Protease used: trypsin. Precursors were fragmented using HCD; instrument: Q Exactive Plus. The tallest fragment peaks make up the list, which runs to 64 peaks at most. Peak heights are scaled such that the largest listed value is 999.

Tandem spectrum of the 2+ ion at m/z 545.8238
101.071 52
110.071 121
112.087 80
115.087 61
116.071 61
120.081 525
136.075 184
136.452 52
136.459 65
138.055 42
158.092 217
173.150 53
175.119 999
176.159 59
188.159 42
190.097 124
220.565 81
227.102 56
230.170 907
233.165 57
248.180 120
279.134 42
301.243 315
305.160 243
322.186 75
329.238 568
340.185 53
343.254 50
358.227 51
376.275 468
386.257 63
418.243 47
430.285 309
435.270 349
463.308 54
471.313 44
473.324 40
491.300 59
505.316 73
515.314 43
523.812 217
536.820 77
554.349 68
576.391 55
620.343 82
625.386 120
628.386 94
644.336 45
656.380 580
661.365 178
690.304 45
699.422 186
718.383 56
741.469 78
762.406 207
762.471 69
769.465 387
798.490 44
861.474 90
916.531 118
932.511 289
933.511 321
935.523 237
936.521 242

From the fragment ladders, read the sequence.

The precursor is at m/z 545.8238, its charge is 2+, and its neutral mass is 1089.633 Da.

y series (read from the C-terminus; start 19.018, water plus a proton):
y1 175.119: +156.101 = R
y2 322.186: +147.067 = F
y3 435.270: +113.084 = L/I
y5 661.365: +226.095 = a gap that could be E + P
y6 762.406: +101.041 = T
Remainder from the last y ion to MH+: 328.23 = V with the terminal +229.16

b series | from N-terminus | start H+ (1.007):
b1 329.238: +328.231 = V with the terminal +229.16
b2 430.285: +101.047 = T
b4 656.380: +226.095 = a gap that could be E + P
b5 769.465: +113.085 = L/I
b6 916.531: +147.066 = F
Delta mass, final b ion to full peptide (MH+ minus water): 156.10 = R

That gives (tmt)-VT[226.095]LFR; these steps do not settle the rest. Any L could be I.

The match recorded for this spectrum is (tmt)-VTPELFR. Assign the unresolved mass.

PE accounts for the 226.095 gap (calc. 226.095).
The whole peptide comes to 1089.639 Da, against 1089.633 measured.

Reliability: highly likely, 90%
Assignments: immonium R-NH3 = 112.087 | immonium F = 120.081 | y1-NH3 = 158.092 | y1 = 175.119 | internal PE = 227.102 | whole tag = 230.170 | a1 = 301.243 | y2-NH3 = 305.160 | y2 = 322.186 | b1 = 329.238 | internal PEL = 340.185 | y3-NH3 = 418.243 | b2 = 430.285 | y3 = 435.270 | precursor-H2O^2 = 536.820 | a4 = 628.386 | y5-NH3 = 644.336 | b4 = 656.380 | y5 = 661.365 | a5 = 741.469 | y6 = 762.406 | b5 = 769.465 | b6 = 916.531